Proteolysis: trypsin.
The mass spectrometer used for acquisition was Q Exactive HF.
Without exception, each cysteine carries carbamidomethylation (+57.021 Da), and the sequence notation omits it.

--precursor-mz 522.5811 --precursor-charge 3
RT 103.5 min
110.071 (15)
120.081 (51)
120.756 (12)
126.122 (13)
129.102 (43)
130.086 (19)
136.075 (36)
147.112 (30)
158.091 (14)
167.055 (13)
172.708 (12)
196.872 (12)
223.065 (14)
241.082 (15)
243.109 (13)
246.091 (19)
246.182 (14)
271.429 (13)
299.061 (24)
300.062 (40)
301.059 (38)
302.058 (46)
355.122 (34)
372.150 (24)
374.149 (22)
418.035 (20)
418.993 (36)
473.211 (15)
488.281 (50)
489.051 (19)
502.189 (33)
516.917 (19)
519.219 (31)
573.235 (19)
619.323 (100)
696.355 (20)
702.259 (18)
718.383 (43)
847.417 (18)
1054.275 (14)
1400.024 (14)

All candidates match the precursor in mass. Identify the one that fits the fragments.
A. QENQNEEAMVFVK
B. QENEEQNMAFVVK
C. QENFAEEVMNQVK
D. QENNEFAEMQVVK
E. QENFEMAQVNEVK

C, QENFAEEVMNQVK. The counts of b and y ions that match are 3 for A, 3 for B, 7 for C, 3 for D and 4 for E.

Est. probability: 99%
Fragment ions: immonium F 120.081; y1-H2O 129.102; y1-NH3 130.086; y1 147.112; b2-NH3 241.082; int NQ 243.109; int MN 246.091; y2 246.182; b3-NH3 355.122; b3 372.150; int MNQ 374.149; y4 488.281; b4-NH3 502.189; b4 519.219; b5-NH3 573.235; y5 619.323; y6 718.383